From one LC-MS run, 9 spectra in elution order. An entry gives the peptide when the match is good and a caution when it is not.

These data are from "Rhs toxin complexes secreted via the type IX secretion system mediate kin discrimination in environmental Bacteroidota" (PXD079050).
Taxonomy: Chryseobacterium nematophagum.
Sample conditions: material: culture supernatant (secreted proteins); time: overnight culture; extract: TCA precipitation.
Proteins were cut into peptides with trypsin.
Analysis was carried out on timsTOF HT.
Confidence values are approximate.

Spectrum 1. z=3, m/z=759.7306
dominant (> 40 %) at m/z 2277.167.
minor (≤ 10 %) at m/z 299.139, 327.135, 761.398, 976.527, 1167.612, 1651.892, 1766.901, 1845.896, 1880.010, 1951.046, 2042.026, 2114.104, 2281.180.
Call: YYALDKNNKPTHSNAQITAK
Assignment confidence: highly likely
Other possibilities: none found
Annotation:
299.139  a2
327.135  b2
1167.612  y11
1651.892  y15
1766.901  y16
1845.896  b16
1880.010  y17
1951.046  y18
2042.026  b18-H2O
2114.104  y19
2277.167  parent

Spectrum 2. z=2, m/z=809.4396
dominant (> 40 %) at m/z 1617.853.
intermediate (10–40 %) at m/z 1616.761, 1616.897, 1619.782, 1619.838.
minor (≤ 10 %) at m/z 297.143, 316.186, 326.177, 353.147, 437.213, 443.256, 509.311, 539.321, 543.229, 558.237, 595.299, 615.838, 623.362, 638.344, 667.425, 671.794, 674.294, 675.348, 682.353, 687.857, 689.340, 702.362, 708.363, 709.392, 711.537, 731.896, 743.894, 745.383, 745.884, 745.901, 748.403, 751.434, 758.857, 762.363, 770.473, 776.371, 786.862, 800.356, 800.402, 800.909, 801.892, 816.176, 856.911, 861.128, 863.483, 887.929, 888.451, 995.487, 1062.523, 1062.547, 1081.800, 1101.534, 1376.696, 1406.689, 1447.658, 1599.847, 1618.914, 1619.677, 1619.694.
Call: LKNSLTLSEEEVQK
Assignment confidence: highly likely
Other possibilities: none found
Annotation:
443.256  b4
539.321  b5-NH3
743.894  y13-H2O 2+
770.473  b7
1062.523  y9
1376.696  y12

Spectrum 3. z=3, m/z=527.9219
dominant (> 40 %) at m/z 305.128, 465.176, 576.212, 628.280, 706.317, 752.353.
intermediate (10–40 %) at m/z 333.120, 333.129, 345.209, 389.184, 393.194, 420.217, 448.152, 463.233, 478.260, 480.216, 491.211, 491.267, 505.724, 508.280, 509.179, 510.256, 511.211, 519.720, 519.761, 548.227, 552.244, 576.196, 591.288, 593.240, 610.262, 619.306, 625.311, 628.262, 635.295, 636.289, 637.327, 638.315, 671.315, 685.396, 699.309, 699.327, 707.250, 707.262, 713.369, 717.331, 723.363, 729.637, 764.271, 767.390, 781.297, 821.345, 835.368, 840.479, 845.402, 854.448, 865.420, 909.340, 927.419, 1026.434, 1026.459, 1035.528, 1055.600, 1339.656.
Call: EQMKEAIDEYTPK
Assignment confidence: highly likely
Other possibilities: none found
Annotation:
345.209  y3
508.280  y4
610.262  b10-H2O 2+
619.306  y5-H2O
628.280  b5-H2O
637.327  y5
699.309  b6-H2O
717.331  b6
752.353  y6
865.420  y7
927.419  b8-H2O

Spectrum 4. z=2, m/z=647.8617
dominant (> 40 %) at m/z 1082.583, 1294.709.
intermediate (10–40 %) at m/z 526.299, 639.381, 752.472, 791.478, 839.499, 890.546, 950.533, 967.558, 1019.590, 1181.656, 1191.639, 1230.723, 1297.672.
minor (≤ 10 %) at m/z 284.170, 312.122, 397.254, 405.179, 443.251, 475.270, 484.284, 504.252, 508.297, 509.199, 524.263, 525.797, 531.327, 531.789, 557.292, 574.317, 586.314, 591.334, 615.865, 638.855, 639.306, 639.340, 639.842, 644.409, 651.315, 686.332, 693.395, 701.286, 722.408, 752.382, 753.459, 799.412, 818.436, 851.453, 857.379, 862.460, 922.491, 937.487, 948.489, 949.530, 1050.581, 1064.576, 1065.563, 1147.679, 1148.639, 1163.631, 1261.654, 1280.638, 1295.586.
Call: M(ox)KEVFIVSAVR
Assignment confidence: almost certain
Other possibilities: none found
Annotation:
405.179  b3
504.252  b4
531.327  y5
615.865  parent-CH4SO 2+
638.855  parent-H2O 2+
639.340  parent-NH3 2+
639.842  parent-NH3 2+ isotope
644.409  y6
651.315  b5
791.478  y7
890.546  y8
1019.590  y9
1147.679  y10
Likely also present: FPKAEFVEVTK (2+), giving y6 722.408, y7 851.453, y8 922.491, b8 948.489, y9 1050.581

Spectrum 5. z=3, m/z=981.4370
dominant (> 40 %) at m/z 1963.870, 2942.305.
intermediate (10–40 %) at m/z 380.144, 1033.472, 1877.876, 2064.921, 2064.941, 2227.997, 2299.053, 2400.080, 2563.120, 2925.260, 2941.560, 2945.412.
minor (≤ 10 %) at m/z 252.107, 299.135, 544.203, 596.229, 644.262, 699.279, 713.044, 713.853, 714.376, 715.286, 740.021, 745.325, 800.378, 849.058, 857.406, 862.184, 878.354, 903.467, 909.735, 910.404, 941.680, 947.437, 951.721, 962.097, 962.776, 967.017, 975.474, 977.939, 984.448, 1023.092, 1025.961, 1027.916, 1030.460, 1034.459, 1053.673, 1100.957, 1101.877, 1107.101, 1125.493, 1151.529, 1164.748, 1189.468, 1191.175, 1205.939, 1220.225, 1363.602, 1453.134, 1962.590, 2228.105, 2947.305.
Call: TDYYTAYTSYDGDGIDC(cam)HVNGKIEGK
Assignment confidence: highly likely
Other possibilities: none found
Annotation:
380.144  b3
644.262  b5
713.853  y13 2+
715.286  b6
857.406  y16 2+
878.354  b7
1363.602  y24 2+
1963.870  y18
2064.921  y19
2227.997  y20
2299.053  y21
2400.080  y22
2563.120  y23

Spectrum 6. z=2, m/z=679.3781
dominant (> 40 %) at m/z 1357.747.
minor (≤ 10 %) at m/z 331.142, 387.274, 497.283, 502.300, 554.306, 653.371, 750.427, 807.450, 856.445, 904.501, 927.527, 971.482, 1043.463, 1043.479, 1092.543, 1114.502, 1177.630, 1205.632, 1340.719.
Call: RAELGITDDLVR
Assignment confidence: about even
Other possibilities: none found
Annotation:
387.274  y3
502.300  y4
856.445  b8
971.482  b9
1357.747  parent

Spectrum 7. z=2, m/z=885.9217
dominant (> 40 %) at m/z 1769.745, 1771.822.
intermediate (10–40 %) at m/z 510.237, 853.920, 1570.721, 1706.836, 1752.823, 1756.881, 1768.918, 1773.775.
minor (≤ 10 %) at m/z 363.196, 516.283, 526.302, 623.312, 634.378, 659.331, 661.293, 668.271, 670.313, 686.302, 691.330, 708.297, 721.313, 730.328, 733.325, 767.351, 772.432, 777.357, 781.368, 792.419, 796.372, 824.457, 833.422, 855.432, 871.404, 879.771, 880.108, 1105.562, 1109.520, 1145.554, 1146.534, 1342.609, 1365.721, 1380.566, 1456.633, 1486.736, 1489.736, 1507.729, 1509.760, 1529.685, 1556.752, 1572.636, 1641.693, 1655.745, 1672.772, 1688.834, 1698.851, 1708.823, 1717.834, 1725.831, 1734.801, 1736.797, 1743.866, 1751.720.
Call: LSLSNM(ox)DNSGLLM(ox)TSR
Assignment confidence: highly likely
Other possibilities: none found
Annotation:
363.196  y3
510.237  y4
623.312  y5
777.357  b7
853.920  parent-CH4SO 2+
1109.520  y10
1570.721  y14

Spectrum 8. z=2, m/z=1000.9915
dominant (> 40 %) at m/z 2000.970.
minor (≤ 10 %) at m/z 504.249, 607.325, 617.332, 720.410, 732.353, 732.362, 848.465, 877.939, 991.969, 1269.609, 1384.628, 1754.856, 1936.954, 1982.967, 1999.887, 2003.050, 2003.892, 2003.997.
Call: VM(ox)KEIDEEYQLGLFDR
Assignment confidence: highly likely
Other possibilities: none found
Annotation:
504.249  b4
607.325  y5
617.332  b5
720.410  y6
732.362  b6
848.465  y7
877.939  y14 2+
991.969  parent-H2O 2+
1269.609  y10
1384.628  y11
1754.856  y14
2000.970  parent

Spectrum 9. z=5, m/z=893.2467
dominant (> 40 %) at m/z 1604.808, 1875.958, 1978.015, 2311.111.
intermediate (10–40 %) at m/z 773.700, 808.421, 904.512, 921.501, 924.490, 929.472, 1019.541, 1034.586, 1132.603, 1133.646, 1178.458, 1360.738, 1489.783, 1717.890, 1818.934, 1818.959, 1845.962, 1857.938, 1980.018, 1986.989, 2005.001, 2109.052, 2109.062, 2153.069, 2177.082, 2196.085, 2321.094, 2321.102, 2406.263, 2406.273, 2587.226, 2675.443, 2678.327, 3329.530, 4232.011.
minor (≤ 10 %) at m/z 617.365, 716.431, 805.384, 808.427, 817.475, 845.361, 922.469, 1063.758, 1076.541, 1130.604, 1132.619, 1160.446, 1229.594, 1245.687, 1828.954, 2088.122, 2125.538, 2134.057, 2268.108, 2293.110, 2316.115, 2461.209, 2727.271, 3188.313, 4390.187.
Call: LVEESHLLIVPATHGSYMMSDFEGTIDEDLIDSTVNEVKK
Assignment confidence: almost certain
Other possibilities: none found
Annotation:
617.365  y5
716.431  y6
808.421  b7
817.475  y7
904.512  y8
921.501  b8
929.472  y17-H2O 2+
1019.541  y9
1034.586  b9
1076.541  y19 2+
1132.619  y10
1133.646  b10
1229.594  b22 2+
1360.738  y12
1489.783  y13
1604.808  y14
1717.890  y15
1818.934  y16
1828.954  b17-H2O
1857.938  y17-H2O
1875.958  y17
1978.015  b18
1986.989  y18-H2O
2005.001  y18
2109.052  b19
2125.538  y38 2+
2134.057  y19-H2O
2196.085  b20
2293.110  b21-H2O
2311.111  b21
2587.226  b23
2727.271  b25-H2O
3329.530  y30
4232.011  y38-H2O